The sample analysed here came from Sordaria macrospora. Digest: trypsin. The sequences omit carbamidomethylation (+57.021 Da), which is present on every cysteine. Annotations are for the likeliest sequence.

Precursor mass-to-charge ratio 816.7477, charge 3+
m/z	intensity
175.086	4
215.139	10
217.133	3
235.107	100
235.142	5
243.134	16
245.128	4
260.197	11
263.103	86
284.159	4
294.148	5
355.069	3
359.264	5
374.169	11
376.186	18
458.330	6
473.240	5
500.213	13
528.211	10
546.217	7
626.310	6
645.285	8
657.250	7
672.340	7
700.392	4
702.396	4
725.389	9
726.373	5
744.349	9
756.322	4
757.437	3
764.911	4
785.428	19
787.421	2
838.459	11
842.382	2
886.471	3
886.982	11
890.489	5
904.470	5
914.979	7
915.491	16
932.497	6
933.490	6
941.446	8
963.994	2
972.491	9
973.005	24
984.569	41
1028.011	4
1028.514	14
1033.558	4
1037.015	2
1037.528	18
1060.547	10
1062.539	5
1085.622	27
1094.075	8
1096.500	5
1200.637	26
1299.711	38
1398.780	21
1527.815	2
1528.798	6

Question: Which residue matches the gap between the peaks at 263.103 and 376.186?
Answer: The two peaks differ by 113.083; this matches leucine or isoleucine (L/I), residue mass 113.084.

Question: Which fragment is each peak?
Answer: 260.197 y2 +LK | 359.264 y3 +V | 458.330 y4 +V | 702.396 y6 +ED | 984.569 y9 +PGK | 1085.622 y10 +T | 1200.637 y11 +D | 1299.711 y12 +V | 1398.780 y13 +V | 1527.815 y14 +E | 886.471 y16++ +PF | 914.979 y17++ +G | 972.491 y18++ +N[Deamidated] | 1037.015 y19++ +E | 263.103 b2 +DF | 376.186 b3 +L | 963.994 y18-NH3++ | 1028.011 y19-H2O++ | 1028.514 y19-NH3++ | 756.322 b7-H2O | 235.107 a2 | 215.139 internal LE-CO | 217.133 internal PF-CO | 243.134 internal LE | 245.128 internal PF | 374.169 internal PFE | 473.240 internal PFEV | 626.310 internal PGKEDV

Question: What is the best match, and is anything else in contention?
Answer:
1. DFLEN[Deamidated]GPFEVVDTPGKEDVVLK [confident]

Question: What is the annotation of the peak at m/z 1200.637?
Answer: The ion at m/z 1200.637 is y11, corresponding to the last 11 residues (DTPGKEDVVLK), charge 1+.